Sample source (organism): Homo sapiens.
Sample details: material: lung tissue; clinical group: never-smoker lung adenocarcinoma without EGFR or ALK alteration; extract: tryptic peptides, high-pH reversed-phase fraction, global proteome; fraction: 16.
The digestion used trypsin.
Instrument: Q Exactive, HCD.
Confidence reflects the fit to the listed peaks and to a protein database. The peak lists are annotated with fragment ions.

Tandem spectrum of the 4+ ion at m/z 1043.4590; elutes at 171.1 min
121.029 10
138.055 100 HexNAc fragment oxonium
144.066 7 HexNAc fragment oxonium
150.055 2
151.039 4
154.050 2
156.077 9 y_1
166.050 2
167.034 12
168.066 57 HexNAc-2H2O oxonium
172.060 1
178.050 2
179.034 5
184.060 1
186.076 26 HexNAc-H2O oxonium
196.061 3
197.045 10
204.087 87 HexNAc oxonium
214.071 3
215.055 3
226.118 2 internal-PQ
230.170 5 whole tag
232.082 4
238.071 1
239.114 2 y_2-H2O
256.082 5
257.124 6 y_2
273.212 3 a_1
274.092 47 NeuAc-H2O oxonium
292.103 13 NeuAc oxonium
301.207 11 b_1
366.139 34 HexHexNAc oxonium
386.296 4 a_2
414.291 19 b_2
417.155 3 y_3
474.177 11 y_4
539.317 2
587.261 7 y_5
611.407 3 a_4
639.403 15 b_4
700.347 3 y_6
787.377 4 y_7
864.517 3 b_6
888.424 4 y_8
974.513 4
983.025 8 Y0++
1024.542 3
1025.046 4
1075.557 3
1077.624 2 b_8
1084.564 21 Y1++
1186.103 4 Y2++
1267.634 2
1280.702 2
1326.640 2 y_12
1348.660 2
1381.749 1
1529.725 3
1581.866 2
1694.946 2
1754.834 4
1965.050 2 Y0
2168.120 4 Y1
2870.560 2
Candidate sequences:
#1 [TMT6plex]-ALPQPQN[Glycan:HexNAc4Hex5NeuAc2]VTSLLGC[Carbamidomethyl]TH via the M+1 peak, 90%
Calculated monoisotopic mass: 4168.8077 Da
Bond coverage: 12 of 15
Precursor neutral mass: 4169.807 Da (M+1 peak)
Order not shown by the fragments: P3-Q4, P5-Q6, N7-V8